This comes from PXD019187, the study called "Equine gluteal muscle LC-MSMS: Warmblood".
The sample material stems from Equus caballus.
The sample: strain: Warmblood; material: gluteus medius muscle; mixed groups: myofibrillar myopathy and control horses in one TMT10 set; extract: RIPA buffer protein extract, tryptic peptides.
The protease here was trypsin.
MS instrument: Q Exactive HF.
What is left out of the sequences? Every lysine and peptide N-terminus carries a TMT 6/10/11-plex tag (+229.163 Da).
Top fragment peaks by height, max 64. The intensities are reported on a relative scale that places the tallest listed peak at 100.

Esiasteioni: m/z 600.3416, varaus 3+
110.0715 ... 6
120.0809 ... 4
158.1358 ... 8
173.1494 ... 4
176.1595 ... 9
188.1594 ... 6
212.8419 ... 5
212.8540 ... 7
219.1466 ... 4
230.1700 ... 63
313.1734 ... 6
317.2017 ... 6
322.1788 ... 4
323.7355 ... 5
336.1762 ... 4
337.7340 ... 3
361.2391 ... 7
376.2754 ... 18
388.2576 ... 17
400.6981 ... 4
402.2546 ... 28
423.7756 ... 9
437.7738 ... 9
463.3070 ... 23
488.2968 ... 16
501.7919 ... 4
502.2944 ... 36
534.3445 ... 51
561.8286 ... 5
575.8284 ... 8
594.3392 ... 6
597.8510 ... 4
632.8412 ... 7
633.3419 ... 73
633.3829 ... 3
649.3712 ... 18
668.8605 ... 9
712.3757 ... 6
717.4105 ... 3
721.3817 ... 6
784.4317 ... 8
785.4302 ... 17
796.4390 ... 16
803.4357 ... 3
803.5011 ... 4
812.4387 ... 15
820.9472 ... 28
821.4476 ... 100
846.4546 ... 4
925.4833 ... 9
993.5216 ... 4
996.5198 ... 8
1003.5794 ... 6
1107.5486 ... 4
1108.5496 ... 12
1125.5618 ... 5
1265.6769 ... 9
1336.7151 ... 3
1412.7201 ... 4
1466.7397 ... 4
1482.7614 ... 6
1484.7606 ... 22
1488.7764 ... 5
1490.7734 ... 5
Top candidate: SKEAEFDASK
Confidence in the match: confident
Modifications: only the fixed ones | Formula: C71[13C]12H134N15[15N]3O25 | Precursor mass error: -2.9 ppm | Share of listed intensity explained: 52% | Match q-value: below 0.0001
Peak annotations:
* 120.0809 = imm(F)
* 230.1700 = tag ion
* 317.2017 = b1
* 337.7340 = b2 2+
* 376.2754 = y1
* 402.2546 = b3 2+
* 437.7738 = b4 2+
* 463.3070 = y2
* 502.2944 = b5 2+
* 534.3445 = y3
* 575.8284 = b6 2+
* 594.3392 = prec-H2O 3+
* 633.3419 = b7 2+
* 649.3712 = y4
* 668.8605 = b8 2+
* 712.3757 = b9 2+
* 796.4390 = y5
* 803.5011 = b3
* 925.4833 = y6
* 996.5198 = y7
* 1003.5794 = b5
* 1107.5486 = y8-H2O
* 1125.5618 = y8
* 1265.6769 = b7
* 1336.7151 = b8